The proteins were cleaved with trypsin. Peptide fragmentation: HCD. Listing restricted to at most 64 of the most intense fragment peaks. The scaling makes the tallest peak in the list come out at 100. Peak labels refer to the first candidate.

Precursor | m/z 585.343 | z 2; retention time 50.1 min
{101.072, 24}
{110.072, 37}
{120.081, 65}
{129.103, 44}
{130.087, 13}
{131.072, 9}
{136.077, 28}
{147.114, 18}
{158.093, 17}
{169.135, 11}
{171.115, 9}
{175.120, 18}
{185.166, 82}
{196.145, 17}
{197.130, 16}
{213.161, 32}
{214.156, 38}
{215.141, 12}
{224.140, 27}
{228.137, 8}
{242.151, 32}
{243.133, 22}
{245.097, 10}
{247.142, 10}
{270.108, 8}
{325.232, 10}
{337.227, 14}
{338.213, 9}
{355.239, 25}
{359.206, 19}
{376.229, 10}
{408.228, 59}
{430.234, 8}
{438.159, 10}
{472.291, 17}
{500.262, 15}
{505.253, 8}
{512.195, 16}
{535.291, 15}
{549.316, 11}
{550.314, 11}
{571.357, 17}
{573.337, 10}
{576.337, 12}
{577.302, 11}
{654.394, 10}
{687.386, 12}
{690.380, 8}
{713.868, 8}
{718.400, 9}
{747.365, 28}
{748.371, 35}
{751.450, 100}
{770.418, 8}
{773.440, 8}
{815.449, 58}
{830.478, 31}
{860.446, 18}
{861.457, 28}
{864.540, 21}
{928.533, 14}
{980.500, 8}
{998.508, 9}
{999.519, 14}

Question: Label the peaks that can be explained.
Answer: 175.120 y1, 359.206 y3, 472.291 y4, 571.357 y5, 718.400 y6, 815.449 y7, 408.228 y7^2+, 928.533 y8, 242.151 b2, 355.239 b3, 158.093 y1-NH3, 654.394 y6-CH4SO, 751.450 y7-CH4SO, 376.229 y7-CH4SO^2+, 864.540 y8-CH4SO, 224.140 b2-H2O, 337.227 b3-H2O, 338.213 b3-NH3, 101.072 a1, 214.156 a2, 576.337 parent-H2O^2+

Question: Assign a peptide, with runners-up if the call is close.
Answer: QLLPM[+15.9949]VLPSR, probability 0.99